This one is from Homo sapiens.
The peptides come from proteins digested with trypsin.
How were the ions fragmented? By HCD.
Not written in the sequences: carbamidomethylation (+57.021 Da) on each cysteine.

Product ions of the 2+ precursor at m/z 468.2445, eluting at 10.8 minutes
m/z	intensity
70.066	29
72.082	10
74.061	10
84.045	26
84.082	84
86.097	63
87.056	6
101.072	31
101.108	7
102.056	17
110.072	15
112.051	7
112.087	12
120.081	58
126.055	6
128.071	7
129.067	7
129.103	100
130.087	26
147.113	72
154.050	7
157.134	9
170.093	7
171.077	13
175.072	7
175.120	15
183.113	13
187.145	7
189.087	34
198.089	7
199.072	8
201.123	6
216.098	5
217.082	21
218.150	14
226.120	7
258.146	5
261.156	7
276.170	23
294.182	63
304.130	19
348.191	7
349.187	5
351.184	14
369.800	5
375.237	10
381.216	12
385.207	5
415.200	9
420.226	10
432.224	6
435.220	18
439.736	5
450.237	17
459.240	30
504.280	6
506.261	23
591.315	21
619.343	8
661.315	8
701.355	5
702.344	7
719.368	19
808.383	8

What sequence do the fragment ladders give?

The uncharged mass of the precursor at m/z 468.2445 (2+) is 934.474 Da.

Stepping through the y ions from the C-terminus, beginning from water plus a proton (19.018):
y1 147.113: +128.095 = K
y2 261.156: +114.043 = N
y3 348.191: +87.035 = S
y4 435.220: +87.029 = S
y5 506.261: +71.041 = A
y6 619.343: +113.082 = L/I
Spacing between the final y ion and MH+: 316.14 = a gap, perhaps C(+57.02) + R

The steps fix (316.14 Da)LASSNK, where a mass stands for residues that they leave open. Any L could be I.

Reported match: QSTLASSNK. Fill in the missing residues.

QST accounts for the 316.14 gap (calc. 316.138).
Total: 934.472 Da calculated, 934.474 Da from the precursor.

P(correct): 0.99
Peak annotations:
147.11  y1
261.16  y2
348.19  y3
435.22  y4
506.26  y5
619.34  y6
216.10  b2
129.10  y1-H2O
130.09  y1-NH3
198.09  b2-H2O
199.07  b2-NH3
101.07  a1
459.24  precursor-H2O^2
74.06  imm(T)
84.05  imm(Q-NH3)
84.08  imm(K-NH3)
86.10  imm(L/I)
87.06  imm(N)
101.11  imm(K)